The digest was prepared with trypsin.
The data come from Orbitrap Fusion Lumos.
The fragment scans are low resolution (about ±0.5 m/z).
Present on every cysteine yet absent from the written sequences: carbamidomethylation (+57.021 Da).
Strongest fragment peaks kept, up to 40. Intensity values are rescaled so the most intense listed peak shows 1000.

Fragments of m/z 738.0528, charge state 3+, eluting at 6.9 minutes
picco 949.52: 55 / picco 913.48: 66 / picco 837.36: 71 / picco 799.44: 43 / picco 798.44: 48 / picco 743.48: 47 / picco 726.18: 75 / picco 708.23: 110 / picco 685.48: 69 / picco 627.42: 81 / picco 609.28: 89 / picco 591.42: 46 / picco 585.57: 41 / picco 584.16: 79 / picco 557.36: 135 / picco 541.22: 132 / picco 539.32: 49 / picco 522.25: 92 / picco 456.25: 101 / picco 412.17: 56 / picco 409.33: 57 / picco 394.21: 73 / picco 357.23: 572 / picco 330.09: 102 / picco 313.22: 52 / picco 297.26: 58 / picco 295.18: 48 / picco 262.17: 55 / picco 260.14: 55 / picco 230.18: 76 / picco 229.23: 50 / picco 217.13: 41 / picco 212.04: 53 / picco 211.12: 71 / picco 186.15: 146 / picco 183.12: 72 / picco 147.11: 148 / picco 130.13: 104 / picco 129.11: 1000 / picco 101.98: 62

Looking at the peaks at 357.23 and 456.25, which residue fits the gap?
The separation is 99.02, consistent with valine (V) at residue mass 99.07.

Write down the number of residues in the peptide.
Peptide length = 22 residues.

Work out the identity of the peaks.
101.98 -> a1, 129.11 -> y1-H2O, 147.11 -> y1, 260.14 -> y2, 297.26 -> b3-H2O, 357.23 -> y3, 394.21 -> b4-H2O, 412.17 -> b4, 456.25 -> y4, 522.25 -> y9^2, 557.36 -> b12^2, 609.28 -> b7-H2O, 685.48 -> y6, 708.23 -> b8-H2O or b15^2, 726.18 -> b8, 798.44 -> y7, 837.36 -> b9-H2O, 913.48 -> y8, 949.52 -> y19^2

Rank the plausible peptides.
EGKPGGTVESGNGEDLTKVPLK - almost certain

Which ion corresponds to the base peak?
m/z 129.11: y1-H2O, the last residue (K), charge 1+ after loss of water.

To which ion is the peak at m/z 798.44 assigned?
The peak at m/z 798.44 comes from y7, that is, the last 7 residues (LTKVPLK), charge 1+.